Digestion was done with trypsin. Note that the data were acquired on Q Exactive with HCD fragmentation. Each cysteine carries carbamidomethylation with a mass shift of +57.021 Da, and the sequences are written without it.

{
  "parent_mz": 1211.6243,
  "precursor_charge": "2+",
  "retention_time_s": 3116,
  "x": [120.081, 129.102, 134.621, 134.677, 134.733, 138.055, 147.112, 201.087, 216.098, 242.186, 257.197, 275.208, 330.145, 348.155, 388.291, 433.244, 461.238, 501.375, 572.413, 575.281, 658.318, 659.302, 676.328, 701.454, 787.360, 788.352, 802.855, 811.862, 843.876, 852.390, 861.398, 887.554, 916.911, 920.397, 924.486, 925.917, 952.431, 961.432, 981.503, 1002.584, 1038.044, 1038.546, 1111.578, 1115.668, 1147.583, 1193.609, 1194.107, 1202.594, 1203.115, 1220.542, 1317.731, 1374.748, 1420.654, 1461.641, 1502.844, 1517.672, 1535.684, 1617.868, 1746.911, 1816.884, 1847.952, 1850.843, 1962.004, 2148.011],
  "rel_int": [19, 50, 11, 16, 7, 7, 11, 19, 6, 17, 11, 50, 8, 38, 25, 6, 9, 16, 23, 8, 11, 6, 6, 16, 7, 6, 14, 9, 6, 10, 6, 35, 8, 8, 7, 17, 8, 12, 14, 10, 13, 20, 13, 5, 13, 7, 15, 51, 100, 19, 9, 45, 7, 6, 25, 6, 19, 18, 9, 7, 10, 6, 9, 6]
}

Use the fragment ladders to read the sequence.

The precursor m/z of 1211.6243 at charge 2+ translates to a neutral mass of 2421.234 Da.

Starting from water plus a proton (19.018), the y series reads from the C-terminus:
y1 147.112: +128.094 = K
y2 275.208: +128.096 = K
y3 388.291: +113.083 = L/I
y4 501.375: +113.084 = L/I
y5 572.413: +71.038 = A
y6 701.454: +129.041 = E
y8 887.554: +186.100 = tentatively S + V, order unknown
y9 1002.584: +115.030 = D
y10 1115.668: +113.084 = L/I
y12 1317.731: +202.063 = tentatively A + M, or D + S, order unknown
y13 1374.748: +57.017 = G
y14 1502.844: +128.096 = K
y15 1617.868: +115.024 = D
y16 1746.911: +129.043 = E
y17 1847.952: +101.041 = T
y18 1962.004: +114.052 = N
The gap from the last y ion to the whole peptide (MH+) is 460.24, which corresponds to residues left unassigned

The b ions, taken from the N-terminus, build up from a proton (1.007):
b2 201.087: +200.080 = tentatively A + E, order unknown
b3 348.155: +147.068 = F
b4 461.238: +113.083 = L/I
b5 575.281: +114.043 = N
b6 676.328: +101.047 = T
b8 920.397: +244.069 = tentatively D + E, or M(+15.99) + P, order unknown
b ion 1220.542: +300.145 = residues left unassigned
b ion 1420.654: +200.112 = tentatively L/I + S, or T + V, order unknown
b ion 1535.684: +115.030 = D
b ion 1850.843: +315.159 = residues left unassigned

b 1220.542 plus y 1317.731 differs from the neutral mass plus two protons by 115.02 = D
b 1220.542 plus y 1115.668 differs from the neutral mass plus two protons by 87.04 = S

Combined: [gap 200.080]FLNTEDKGDSLD[gap 186.100]EALLKK. These steps give only the mass of each gap. L = Leu or Ile.

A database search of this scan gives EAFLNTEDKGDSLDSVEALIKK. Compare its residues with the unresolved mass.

EA weighs 200.080, for the gap of 200.080.
SV weighs 186.100, for the gap of 186.100.
Peptide mass: 2421.227 Da (calculated).

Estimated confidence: 0.99
Peak assignments:
ion	m/z
imm F	120.081
y1-H2O+	129.102
y1+	147.112
b2+	201.087
int NT	216.098
int IK	242.186
y2-H2O+	257.197
y2+	275.208
b3-H2O+	330.145
b3+	348.155
y3+	388.291
a4+	433.244
b4+	461.238
y4+	501.375
y5+	572.413
b5+	575.281
b6-H2O+	658.318
b6-NH3+	659.302
b6+	676.328
y6+	701.454
b7-H2O+	787.360
b7-NH3+	788.352
b15-H2O++	802.855
b15++	811.862
b16-H2O++	852.390
b16++	861.398
y8+	887.554
b17-H2O++	916.911
b8+	920.397
y17++	924.486
b17++	925.917
b18-H2O++	952.431
b18++	961.432
y18++	981.503
y9+	1002.584
y19++	1038.044
y19++ isotope	1038.546
y20++	1111.578
y10+	1115.668
precursor-NH3++	1203.115
b11+	1220.542
y12+	1317.731
y13+	1374.748
b13+	1420.654
y14+	1502.844
b14-H2O+	1517.672
b14+	1535.684
y15+	1617.868
y16+	1746.911
y17+	1847.952
b17+	1850.843
y18+	1962.004